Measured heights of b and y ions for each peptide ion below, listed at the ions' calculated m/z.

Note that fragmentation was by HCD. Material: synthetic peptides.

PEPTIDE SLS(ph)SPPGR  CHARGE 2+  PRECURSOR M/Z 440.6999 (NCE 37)
175.119 19 y(1)
201.123 23 b(2)
213.627 25 y(4)++
232.140 4 y(2)
329.193 45 y(3)
368.122 1 b(3)
426.246 100 y(4)
513.278 38 y(5)
680.276 5 y(6)

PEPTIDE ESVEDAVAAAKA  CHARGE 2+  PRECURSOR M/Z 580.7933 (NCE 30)
217.082 21 b(2)
218.150 36 y(2)
289.187 34 y(3)
316.150 7 b(3)
360.224 41 y(4)
431.261 87 y(5)
445.193 5 b(4)
472.756 6 y(10)++
530.330 44 y(6)
601.367 45 y(7)
716.394 89 y(8)
845.436 100 y(9)
944.505 33 y(10)
1031.537 11 y(11)

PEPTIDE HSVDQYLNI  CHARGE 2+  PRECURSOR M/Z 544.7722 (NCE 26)
132.102 13 y(1)
225.098 2 b(2)
246.145 47 y(2)
284.130 3 b(5)++
359.229 5 y(3)
365.661 14 b(6)++
422.203 14 b(7)++
439.194 6 b(4)
479.225 2 b(8)++
522.292 1 y(4)
567.252 43 b(5)
730.315 100 b(6)
843.400 66 b(7)
957.442 27 b(8)

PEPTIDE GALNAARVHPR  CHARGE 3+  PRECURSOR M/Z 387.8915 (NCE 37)
129.066 20 b(2)
175.119 71 y(1)
242.150 2 b(3)
272.172 44 y(2)
332.704 3 y(5)++
368.222 11 y(6)++
403.741 38 y(7)++
409.231 19 y(3)
460.762 100 y(8)++
494.278 2 b(10)++
508.299 24 y(4)
517.304 60 y(9)++
552.823 2 y(10)++

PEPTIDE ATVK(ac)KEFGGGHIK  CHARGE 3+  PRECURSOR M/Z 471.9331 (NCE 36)
147.113 43 y(1)
173.092 47 b(2)
256.153 2 y(5)++
260.197 30 y(2)
284.664 8 y(6)++
358.198 2 y(7)++
397.256 13 y(3)
454.277 9 y(4)
486.767 24 y(9)++
511.299 22 y(5)
568.320 100 y(6)
571.819 88 y(10)++
621.354 22 y(11)++
671.878 5 y(12)++
715.389 71 y(7)
844.431 79 y(8)
972.526 73 y(9)
1142.632 12 y(10)